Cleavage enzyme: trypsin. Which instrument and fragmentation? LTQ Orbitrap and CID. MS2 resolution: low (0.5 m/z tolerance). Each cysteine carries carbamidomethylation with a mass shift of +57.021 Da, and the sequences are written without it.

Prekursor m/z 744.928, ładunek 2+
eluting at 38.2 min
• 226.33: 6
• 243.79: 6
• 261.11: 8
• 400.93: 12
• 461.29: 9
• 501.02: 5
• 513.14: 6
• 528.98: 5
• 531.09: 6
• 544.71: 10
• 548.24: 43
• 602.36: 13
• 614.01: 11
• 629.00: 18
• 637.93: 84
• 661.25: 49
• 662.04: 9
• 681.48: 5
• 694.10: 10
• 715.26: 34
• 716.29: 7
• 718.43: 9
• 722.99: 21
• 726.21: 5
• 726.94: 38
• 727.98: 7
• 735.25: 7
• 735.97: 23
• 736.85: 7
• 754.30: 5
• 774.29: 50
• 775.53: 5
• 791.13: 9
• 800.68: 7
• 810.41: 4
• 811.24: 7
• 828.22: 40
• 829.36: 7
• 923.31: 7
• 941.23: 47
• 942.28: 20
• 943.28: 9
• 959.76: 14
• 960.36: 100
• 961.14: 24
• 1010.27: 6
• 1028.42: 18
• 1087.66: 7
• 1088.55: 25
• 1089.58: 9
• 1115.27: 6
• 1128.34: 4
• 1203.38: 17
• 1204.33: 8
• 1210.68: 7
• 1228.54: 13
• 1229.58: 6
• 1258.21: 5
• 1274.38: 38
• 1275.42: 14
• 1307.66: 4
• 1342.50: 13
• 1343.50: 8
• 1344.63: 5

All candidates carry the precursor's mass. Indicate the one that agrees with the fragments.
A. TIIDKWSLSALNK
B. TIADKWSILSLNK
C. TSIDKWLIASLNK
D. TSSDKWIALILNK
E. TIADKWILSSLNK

E
How many b and y ions does each candidate match? 7 for A, 18 for B, 7 for C, 5 for D and 22 for E.

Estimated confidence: almost certain
Identified fragments: 261.11 = y2 | 400.93 = b4 | 461.29 = y4 | 501.02 = a5 | 528.98 = b5 | 531.09 = y5-NH3 | 544.71 = y9++ | 548.24 = y5 | 602.36 = y10++ | 637.93 = y11++ | 661.25 = y6 | 694.10 = y12++ | 715.26 = b6 | 716.29 = b6 13C | 735.97 = p-H2O++ | 774.29 = y7 | 810.41 = b7-H2O | 811.24 = b7-NH3 | 828.22 = b7 | 829.36 = b7 13C | 923.31 = b8-H2O | 941.23 = b8 | 942.28 = b8 13C | 960.36 = y8 | 1010.27 = b9-H2O | 1028.42 = b9 | 1088.55 = y9 | 1089.58 = y9 13C | 1115.27 = b10 | 1203.38 = y10 | 1204.33 = y10 13C | 1210.68 = b11-H2O | 1228.54 = b11 | 1229.58 = b11 13C | 1274.38 = y11 | 1275.42 = y11 13C | 1342.50 = b12 | 1343.50 = b12 13C